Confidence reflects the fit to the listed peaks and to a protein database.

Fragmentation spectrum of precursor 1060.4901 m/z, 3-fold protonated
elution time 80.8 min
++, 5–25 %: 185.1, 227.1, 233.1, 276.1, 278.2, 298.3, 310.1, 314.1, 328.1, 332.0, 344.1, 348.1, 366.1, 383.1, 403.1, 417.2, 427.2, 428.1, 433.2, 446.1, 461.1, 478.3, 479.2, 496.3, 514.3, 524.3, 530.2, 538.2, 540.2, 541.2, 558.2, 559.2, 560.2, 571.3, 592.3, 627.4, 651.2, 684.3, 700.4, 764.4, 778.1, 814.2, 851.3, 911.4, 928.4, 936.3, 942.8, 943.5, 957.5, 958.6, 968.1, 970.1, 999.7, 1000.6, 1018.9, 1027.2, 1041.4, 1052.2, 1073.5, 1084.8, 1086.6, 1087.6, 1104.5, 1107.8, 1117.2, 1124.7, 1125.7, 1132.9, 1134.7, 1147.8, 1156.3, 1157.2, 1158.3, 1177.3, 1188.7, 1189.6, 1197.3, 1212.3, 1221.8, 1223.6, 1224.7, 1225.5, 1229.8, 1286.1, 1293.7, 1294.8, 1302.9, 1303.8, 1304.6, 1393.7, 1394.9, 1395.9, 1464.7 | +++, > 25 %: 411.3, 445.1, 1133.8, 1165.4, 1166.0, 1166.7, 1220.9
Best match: C[+31.9898]PETLFQPSFIGM[+15.9949]ESAGIHETTYNSIMK
P(correct): 35%
Not ruled out: nothing close
Labelled peaks:
233.1	b(2)
278.2	y(2)
344.1	b(3)-H2O
445.1	b(4)-H2O
446.1	b(4)-H2O isotope
478.3	y(4)
479.2	y(8)++
558.2	b(5)-H2O
559.2	b(5)-H2O isotope
592.3	y(5)
851.3	b(7)
957.5	y(8)
958.6	y(8) isotope
999.7	y(18)++
1086.6	y(9)
1087.6	y(9) isotope
1165.4	y(21)++
1223.6	y(10)
1302.9	y(23)++
1393.7	y(12)
1394.9	y(12) isotope
1464.7	y(13)

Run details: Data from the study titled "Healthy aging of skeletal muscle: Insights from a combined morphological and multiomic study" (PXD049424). The specimen is from Homo sapiens. Sample details: material: skeletal muscle biopsy; clinical group: healthy (no neuromuscular disorder); extract: whole tissue protein lysate, tryptic digest. Proteolytic enzyme: trypsin. Fragmentation: HCD; instrument: Orbitrap Fusion Lumos. Fragment masses are of low resolution, good to about 0.5 m/z.